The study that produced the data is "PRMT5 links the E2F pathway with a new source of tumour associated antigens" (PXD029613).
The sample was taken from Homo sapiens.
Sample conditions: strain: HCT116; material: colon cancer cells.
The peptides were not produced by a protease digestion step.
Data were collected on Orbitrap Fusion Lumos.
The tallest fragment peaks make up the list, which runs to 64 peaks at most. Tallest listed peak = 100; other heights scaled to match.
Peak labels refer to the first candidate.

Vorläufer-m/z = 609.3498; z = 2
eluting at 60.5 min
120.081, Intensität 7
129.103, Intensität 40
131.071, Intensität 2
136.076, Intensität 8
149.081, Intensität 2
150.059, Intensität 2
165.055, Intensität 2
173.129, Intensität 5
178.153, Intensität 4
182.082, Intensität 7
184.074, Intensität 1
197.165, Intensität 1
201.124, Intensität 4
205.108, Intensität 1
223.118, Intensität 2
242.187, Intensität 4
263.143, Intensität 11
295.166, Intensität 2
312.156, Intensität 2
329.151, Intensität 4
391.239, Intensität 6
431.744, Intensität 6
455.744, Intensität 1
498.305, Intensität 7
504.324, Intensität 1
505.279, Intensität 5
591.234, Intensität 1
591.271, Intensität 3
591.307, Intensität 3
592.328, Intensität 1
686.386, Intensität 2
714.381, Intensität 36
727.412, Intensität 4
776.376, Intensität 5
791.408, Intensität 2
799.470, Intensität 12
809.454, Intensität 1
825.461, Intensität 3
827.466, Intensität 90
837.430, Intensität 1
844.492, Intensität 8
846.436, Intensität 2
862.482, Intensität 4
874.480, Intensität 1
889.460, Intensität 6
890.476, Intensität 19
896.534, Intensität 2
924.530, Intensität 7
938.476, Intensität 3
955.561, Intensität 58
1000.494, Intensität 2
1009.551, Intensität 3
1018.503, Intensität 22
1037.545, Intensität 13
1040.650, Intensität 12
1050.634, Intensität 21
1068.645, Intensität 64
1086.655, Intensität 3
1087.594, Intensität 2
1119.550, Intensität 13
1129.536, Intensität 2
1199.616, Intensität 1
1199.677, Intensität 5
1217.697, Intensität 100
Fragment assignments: 1217.697 [prec]; 827.466 [b7]; 1068.645 [b9]; 955.561 [b8]; 714.381 [b6]; 1050.634 [b9-H2O]; 1040.650 [a9]; 799.470 [a7]; 263.143 [y2]; 498.305 [b4]; 391.239 [y3]; 242.187 [internal-IK]; 150.059 [y1]; 686.386 [a6]; 504.324 [y4]; 809.454 [b7-H2O]
Best match: RLLDSEIKIM
Conf.: 99%
Not ruled out: none
Formula: C53H96N14O16S | Calculated monoisotopic mass: 1216.6849 Da | Mass error: +0.1 ppm | Explained intensity: 63% | Cleavages seen: 5 of 9 | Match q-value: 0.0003 | Source protein: 26S proteasome regulatory subunit 6A (PSMC3, P17980) | Observed mass: 1216.685 Da | Stretches of unproven order: R1-D4, S5-E6